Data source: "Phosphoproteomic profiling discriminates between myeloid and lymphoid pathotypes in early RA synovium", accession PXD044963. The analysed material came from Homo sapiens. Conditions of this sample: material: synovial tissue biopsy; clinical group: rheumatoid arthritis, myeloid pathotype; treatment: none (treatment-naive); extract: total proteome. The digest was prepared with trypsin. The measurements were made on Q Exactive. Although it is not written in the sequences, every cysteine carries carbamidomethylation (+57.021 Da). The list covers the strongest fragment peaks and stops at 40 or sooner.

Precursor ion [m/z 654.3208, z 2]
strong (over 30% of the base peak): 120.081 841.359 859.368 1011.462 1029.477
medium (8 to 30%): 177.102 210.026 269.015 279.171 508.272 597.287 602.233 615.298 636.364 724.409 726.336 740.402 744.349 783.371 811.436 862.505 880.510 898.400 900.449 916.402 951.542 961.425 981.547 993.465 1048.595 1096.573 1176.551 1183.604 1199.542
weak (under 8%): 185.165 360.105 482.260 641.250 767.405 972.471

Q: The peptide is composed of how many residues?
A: It contains 11 residues.

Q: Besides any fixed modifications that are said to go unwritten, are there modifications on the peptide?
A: Yes, it bears deamidation on Q4.

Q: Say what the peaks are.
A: {"b9": 1029.477, "b7": 859.368, "b9-H2O": 1011.462, "b7-H2O": 841.359, "F immonium": 120.081, "b10": 1176.551, "y2": 279.171, "b6": 744.349, "b5-H2O": 597.287, "b6-H2O": 726.336, "b5": 615.298, "b8": 972.471, "int DED": 360.105, "b4-H2O": 482.260}

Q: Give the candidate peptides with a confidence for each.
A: EKLQ[Deamidated]DEDLGFL [probable]